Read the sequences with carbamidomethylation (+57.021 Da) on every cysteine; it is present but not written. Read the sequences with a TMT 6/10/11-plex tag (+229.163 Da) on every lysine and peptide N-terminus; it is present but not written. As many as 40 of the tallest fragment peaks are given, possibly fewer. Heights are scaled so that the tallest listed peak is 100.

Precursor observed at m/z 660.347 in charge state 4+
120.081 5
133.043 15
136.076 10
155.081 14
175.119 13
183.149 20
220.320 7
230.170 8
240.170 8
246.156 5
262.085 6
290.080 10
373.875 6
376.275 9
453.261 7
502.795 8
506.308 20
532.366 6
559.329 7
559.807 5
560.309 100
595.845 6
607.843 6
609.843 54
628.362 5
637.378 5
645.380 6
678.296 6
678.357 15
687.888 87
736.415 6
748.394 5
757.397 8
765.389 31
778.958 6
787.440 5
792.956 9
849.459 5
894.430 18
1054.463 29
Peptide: GRPEHVVDVVGPICESGDFLAR
Estimated confidence: 99%
Mods: only the fixed ones
Calculated monoisotopic mass: 2637.3536 Da
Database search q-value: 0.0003
Source protein: Diaminopimelate decarboxylase (lysA, A0ABX6NBZ9)
Residues: 329-350
Organism: Oceanidesulfovibrio marinus
Order not fixed by the main ion series: G1-V6, V10-G11, G17-D18, F19-L20
Peaks accounted for: 560.309 b8^2, 687.888 b11^2, 609.843 b9^2, 765.389 y7, 1054.463 y9, 506.308 y4, 894.430 y8, 678.357 y6, 133.043 C(cam) immonium, 155.081 GP internal, 175.119 y1, 290.080 CE internal, 792.956 b13^2, 230.170 cleaved tag, 502.795 b7^2, 453.261 b6^2, 373.875 b8^3, 736.415 b12^2, 262.085 CE-CO internal, 246.156 y2, 120.081 F immonium

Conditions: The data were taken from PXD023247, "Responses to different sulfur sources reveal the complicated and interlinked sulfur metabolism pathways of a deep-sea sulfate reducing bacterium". Sample from Oceanidesulfovibrio marinus. Digest: trypsin. How were the spectra acquired? On Q Exactive Plus, using HCD.